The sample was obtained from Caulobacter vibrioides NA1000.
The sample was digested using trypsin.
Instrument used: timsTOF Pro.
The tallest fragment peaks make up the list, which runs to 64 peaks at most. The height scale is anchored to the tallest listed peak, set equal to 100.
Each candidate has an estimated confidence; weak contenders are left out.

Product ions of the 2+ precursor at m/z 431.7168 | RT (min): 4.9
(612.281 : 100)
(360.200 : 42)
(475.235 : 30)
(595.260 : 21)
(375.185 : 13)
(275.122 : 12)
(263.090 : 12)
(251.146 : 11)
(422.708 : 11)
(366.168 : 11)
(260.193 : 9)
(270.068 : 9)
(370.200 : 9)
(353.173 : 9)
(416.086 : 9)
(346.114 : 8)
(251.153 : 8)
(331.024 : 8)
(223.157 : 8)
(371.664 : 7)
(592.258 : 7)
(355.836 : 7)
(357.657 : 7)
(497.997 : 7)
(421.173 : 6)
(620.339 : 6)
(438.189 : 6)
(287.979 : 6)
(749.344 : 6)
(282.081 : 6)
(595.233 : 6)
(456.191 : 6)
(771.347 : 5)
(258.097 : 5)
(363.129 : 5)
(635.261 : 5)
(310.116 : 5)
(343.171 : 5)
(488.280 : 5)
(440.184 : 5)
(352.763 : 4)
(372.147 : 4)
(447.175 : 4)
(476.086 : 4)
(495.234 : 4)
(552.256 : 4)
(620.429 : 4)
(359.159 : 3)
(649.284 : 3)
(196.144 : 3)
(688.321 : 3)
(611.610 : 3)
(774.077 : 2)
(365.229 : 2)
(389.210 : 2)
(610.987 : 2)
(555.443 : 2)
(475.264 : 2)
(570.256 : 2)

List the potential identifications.
LHHDGAGR (high, 95%)

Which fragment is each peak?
[(223.157, "a2"), (251.153, "b2"), (310.116, "internal-HDG"), (343.171, "y4-NH3"), (360.200, "y4"), (366.168, "y7-H2O(2+)"), (370.200, "b3-H2O"), (422.708, "precursor-H2O(2+)"), (447.175, "internal-HHDG"), (595.260, "y6-NH3"), (612.281, "y6"), (688.321, "b7"), (749.344, "y7")]

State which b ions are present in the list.
b2 and b7.

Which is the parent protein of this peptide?
Small ribosomal subunit protein uS5 (rpsE, B8H4F1), residues 102 to 109.